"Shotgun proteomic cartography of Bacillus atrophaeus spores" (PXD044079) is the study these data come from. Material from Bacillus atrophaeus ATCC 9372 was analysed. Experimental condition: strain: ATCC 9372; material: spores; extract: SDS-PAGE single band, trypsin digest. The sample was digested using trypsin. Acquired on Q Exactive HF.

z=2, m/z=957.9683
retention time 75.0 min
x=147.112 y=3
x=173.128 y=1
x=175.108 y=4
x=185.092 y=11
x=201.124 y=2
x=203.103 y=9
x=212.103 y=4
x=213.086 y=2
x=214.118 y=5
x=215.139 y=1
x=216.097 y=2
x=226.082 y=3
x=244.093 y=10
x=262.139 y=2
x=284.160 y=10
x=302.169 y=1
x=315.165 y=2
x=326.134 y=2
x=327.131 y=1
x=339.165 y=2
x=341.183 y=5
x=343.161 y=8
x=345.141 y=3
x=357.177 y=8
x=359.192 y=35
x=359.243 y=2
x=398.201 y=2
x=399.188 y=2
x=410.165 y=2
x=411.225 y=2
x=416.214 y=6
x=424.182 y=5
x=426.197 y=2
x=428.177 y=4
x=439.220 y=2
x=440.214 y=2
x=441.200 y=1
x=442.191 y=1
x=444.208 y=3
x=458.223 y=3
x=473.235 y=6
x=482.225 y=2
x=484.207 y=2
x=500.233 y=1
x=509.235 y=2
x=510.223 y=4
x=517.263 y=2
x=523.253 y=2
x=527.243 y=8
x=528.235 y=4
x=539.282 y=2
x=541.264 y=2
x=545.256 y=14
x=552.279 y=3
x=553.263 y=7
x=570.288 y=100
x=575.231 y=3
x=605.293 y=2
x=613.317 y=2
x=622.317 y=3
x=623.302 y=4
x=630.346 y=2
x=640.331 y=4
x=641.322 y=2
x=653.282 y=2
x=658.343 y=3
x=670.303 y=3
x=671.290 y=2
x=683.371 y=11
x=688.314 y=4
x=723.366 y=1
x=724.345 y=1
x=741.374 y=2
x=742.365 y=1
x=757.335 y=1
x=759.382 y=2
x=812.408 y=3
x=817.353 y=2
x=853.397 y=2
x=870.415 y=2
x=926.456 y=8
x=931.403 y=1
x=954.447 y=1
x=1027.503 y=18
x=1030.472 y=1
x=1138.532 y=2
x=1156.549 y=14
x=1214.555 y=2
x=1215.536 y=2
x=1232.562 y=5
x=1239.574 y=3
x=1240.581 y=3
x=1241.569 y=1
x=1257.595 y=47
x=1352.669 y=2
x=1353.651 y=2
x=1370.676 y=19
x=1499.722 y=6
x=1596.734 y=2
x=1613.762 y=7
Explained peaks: 147.112 (y1 +K); 262.139 (y2 +D); 359.192 (y3 +P); 473.235 (y4 +N); 570.288 (y5 +P); 683.371 (y6 +I); 812.408 (y7 +E); 926.456 (y8 +N); 1027.503 (y9 +T); 1156.549 (y10 +E); 1257.595 (y11 +T); 1370.676 (y12 +I); 1499.722 (y13 +E); 1613.762 (y14 +N); 203.103 (b2 +TT); 302.169 (b3 +V); 416.214 (b4 +N); 545.256 (b5 +E); 658.343 (b6 +I); 759.382 (b7 +T); 1232.562 (b11); 341.183 (y3-H2O); 552.279 (y5-H2O); 553.263 (y5-NH3); 1138.532 (y10-H2O); 1239.574 (y11-H2O); 1352.669 (y12-H2O); 1353.651 (y12-NH3); 1596.734 (y14-NH3); 185.092 (b2-H2O); 284.160 (b3-H2O); 398.201 (b4-H2O); 399.188 (b4-NH3); 527.243 (b5-H2O); 640.331 (b6-H2O); 741.374 (b7-H2O); 742.365 (b7-NH3); 870.415 (b8-H2O); 1214.555 (b11-H2O); 1215.536 (b11-NH3); 175.108 (a2); 517.263 (a5); 630.346 (a6); 173.128 (int TV-CO); 201.124 (int TV); 212.103 (int PN); 213.086 (int PD); 214.118 (int VN); 215.139 (int IT); 216.097 (int TN); 226.082 (int NE-H2O); 244.093 (int NE); 315.165 (int TVN); 327.131 (int NPD); 339.165 (int NEI-H2O); 343.161 (int VNE); 345.141 (int ETN); 357.177 (int NEI); 424.182 (int PNPD); 444.208 (int TVNE); 458.223 (int NEIT); 1240.581 (y11-H2O 13C)
First choice: TTVNEITETNEIPNPDK
Est. probability: 0.99
Molecular formula: C80H131N21O33; Calculated monoisotopic mass: 1913.9218 Da; Share of listed intensity explained: 85%; Bond coverage: 15 of 16; Protein match: Spore peptidoglycan hydrolase (BATR1942_18690, A0ABN3ZFU9); Position in protein: 16-32; Taxon: Bacillus atrophaeus; Observed mass: 1913.922 Da; Order taken from the database: none